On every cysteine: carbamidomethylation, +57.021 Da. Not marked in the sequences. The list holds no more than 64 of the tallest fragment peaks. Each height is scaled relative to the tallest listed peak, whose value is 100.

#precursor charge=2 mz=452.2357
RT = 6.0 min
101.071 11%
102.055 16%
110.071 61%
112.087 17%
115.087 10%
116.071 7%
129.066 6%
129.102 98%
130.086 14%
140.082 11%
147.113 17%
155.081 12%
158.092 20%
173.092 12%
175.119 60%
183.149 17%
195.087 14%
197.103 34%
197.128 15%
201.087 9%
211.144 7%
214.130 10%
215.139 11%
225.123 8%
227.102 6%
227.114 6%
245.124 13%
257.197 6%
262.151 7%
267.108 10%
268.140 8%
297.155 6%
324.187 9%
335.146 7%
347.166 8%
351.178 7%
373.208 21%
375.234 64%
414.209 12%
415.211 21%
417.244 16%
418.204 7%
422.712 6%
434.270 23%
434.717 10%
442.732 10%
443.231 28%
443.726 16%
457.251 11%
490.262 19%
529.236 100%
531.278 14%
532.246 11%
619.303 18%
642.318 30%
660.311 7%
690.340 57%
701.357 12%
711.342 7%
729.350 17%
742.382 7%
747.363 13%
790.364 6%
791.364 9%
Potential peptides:
- GRAEDLSR [0.99]
Chemical formula: C35H62N14O14
Share of listed intensity explained: 52%
Bond coverage: 6 of 7
Protein: rRNA methyltransferase 3, mitochondrial (MRM3, Q9HC36)
Fragment annotation: 175.12: y1 +R; 262.15: y2 +S; 375.23: y3 +L; 490.26: y4 +D; 619.30: y5 +E; 690.34: y6 +A; 214.13: b2 +GR; 414.21: b4 +AE; 529.24: b5 +D; 642.32: b6 +L; 729.35: b7 +S; 158.09: y1-NH3; 245.12: y2-NH3; 415.21: y7-NH3^2; 197.10: b2-NH3; 268.14: b3-NH3; 711.34: b7-H2O; 701.36: a7; 443.23: precursor-H2O^2; 443.73: precursor-NH3^2; 173.09: internal AE-CO; 201.09: internal AE; 102.06: immonium E; 112.09: immonium R-NH3

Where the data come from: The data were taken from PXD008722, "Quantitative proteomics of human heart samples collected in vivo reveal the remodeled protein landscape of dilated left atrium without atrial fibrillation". Source organism: Homo sapiens. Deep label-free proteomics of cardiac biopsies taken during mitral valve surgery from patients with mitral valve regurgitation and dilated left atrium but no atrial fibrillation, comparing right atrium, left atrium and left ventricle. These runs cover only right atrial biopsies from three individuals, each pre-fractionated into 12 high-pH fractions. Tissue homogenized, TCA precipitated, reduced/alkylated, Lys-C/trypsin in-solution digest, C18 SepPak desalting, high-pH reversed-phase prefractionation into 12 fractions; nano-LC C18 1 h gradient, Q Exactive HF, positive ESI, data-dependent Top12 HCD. Conditions of this sample: material: right atrium biopsy; clinical group: mitral valve regurgitation; fraction: 5. Proteolysis was carried out with trypsin. The fragments were produced by HCD.